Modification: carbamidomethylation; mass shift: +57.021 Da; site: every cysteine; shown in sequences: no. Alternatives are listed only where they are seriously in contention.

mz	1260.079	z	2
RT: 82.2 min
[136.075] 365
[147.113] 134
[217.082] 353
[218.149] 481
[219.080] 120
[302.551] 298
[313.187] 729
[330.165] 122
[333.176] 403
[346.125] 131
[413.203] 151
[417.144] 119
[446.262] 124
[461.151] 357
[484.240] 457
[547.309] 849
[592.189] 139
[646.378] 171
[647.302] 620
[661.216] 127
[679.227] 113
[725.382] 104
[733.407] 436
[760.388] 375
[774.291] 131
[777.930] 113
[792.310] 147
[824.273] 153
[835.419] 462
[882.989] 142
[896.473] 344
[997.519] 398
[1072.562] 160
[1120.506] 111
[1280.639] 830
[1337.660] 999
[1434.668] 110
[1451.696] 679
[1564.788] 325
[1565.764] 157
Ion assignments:
y1	147.11
y2	218.15
y3	333.18
y4	446.26
y5	547.31
y6	646.38
y7	733.41
y8	896.47
y9	997.52
y12	1280.64
y13	1337.66
y14	1451.70
y15	1564.79
b7	792.31
y14-NH3	1434.67
b7-H2O	774.29
int(SE)	217.08
int(SM)	219.08
int(TLD)	330.17
int(SEE)	346.13
int(SEED)	461.15
Y immonium	136.08
Top candidate: ISMSEEDYLNGPGETYSVTLDAK [confident, 99%]
Modifications: none | Formula: C108H167N25O42S | Theoretical neutral mass: 2518.1421 Da | Matched intensity: 64% | Protein's organism: Cajanus cajan | Measured neutral mass: 2518.143 Da | Order taken from the database: I1-D7, P12-E14

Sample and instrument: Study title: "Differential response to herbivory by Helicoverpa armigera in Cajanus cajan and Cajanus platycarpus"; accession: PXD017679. The sample was prepared from Cajanus cajan. The sample: material: leaf. The proteins were cleaved with trypsin. The data come from Q Exactive HF.